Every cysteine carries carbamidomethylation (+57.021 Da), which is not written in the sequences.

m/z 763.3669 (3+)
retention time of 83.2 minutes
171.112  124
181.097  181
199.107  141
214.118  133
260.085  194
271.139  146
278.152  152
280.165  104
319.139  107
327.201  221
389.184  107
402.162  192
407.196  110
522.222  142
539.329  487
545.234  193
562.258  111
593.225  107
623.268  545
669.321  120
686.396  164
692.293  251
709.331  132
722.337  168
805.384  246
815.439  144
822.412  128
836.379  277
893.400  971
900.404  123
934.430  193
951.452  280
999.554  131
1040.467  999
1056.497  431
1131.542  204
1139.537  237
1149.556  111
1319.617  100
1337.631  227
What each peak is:
ion	m/z
y2	278.15
y3	407.20
y4	522.22
y5	623.27
y6	722.34
y7	836.38
y8	893.40
y9	1040.47
y10	1139.54
y12	1337.63
y12^2+	669.32
b3	271.14
b6	562.26
b7	709.33
b8	822.41
b9	951.45
b11	1149.56
y3-18	389.18
y12-18	1319.62
b6-17	545.23
b8-17	805.38
b9-17	934.43
b11-18	1131.54
internal PT-28	171.11
internal PT-18	181.10
internal PT	199.11
internal NV	214.12
internal FGN	319.14
Proposed peptide: VGNAGYFIEPTVFGNVTDEMK
Chance of being right: 0.99
Alternatives: none in contention
Mods: none
Error: -1.8 ppm
Share of listed intensity explained: 72%
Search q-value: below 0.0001
Protein: Aldehyde dehydrogenase domain-containing protein (A0A7M7QWC3)
Organism: Nasonia vitripennis

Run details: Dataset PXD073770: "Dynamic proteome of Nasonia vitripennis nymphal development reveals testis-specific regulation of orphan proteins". The sample derives from Nasonia vitripennis. The digesting enzyme was trypsin. MS/MS acquired on Q Exactive HF.